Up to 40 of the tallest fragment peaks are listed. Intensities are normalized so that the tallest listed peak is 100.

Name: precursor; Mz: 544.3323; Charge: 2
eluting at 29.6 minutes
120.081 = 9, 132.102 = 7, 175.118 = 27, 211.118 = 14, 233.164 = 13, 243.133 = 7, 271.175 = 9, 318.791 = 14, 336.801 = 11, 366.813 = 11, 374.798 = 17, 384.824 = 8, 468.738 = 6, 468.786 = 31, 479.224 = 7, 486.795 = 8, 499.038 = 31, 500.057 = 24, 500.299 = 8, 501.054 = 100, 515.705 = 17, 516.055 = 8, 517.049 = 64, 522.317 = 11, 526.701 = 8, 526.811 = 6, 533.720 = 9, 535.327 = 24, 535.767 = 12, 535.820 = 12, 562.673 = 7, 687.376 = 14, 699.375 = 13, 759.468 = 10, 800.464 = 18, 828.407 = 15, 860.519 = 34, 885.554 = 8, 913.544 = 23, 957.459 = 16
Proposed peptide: ARTSASIILR
Conf.: 99%
Source protein: T-complex protein 1 subunit alpha (TCP1, P17987)
Order not fixed by the main ion series: A1-R2, S4-I7
Assigned peaks:
175.118: y1
211.118: b2-NH3
271.175: y2-NH3
500.299: y9-NH3^2
535.327: prec-H2O^2
535.820: prec-NH3^2
687.376: b7
759.468: y7
800.464: b8
860.519: y8
885.554: a9
913.544: b9

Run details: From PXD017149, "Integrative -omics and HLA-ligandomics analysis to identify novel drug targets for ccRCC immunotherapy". Source species: Homo sapiens. Sample details: material: tumor tissue; clinical group: clear cell renal cell carcinoma; extract: HLA class I peptides (W6/32 immunoprecipitation). These are peptides measured without any protease digest. Spectra were acquired by HCD fragmentation; the instrument was LTQ Orbitrap.